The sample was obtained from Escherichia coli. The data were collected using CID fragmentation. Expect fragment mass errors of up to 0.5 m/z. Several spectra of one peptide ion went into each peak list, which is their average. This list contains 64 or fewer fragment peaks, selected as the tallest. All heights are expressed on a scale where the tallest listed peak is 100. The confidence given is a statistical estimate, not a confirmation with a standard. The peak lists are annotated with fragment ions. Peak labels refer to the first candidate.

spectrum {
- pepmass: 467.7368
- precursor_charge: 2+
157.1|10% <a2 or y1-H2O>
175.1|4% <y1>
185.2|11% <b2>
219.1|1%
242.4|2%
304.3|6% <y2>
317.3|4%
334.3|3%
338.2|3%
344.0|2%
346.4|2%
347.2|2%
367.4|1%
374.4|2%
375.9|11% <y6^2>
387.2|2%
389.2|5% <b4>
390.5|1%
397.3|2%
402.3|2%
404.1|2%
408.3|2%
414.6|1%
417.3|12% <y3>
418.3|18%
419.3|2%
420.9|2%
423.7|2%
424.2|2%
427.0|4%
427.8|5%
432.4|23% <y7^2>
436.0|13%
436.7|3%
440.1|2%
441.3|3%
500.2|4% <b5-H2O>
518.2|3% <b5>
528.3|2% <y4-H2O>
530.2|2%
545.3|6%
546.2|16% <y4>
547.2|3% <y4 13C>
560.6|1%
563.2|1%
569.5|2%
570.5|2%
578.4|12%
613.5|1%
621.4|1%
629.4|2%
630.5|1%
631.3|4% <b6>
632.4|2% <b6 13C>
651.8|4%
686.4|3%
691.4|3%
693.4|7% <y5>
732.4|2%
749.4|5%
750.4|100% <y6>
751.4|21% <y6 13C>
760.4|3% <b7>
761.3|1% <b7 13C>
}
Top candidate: ALGM(ox)ELER
P(correct): 0.99
Close rivals: none in contention
Mods: oxidation on M4; Chemical formula: C38H67N11O14S; Calculated monoisotopic mass: 933.4590 Da; Explained intensity: 63%; Organism: Escherichia coli